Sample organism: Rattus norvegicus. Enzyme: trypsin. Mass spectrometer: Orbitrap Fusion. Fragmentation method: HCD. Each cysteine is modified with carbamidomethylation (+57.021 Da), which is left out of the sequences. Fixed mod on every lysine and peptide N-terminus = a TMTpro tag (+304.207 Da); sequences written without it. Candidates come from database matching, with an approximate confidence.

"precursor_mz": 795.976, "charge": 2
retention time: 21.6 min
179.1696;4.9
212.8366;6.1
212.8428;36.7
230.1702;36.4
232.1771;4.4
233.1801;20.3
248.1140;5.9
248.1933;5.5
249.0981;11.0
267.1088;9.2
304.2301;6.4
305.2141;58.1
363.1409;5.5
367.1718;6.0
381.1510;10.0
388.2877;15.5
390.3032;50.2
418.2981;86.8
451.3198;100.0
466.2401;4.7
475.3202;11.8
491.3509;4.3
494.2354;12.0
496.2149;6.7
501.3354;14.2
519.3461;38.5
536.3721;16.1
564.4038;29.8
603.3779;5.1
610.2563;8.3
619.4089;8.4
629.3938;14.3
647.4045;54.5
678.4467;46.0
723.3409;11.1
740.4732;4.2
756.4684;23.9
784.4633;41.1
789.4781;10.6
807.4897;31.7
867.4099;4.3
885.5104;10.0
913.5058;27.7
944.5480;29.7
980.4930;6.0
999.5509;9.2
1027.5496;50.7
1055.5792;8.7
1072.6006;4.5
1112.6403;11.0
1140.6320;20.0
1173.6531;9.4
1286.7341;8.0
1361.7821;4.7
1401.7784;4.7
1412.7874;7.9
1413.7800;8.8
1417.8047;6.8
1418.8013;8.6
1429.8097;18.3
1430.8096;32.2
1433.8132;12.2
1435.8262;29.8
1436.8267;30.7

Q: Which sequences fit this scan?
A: LFLSDM(ox)IK (probable, 85%)

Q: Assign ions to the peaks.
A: 451.3198 y1; 418.2981 b1; 305.2141 tag ion; 1027.5496 b6; 390.3032 a1; 678.4467 b3; 564.4038 y2; 913.5058 y5; 1140.6320 b7; 1112.6403 a7; 1173.6531 y7; 999.5509 a6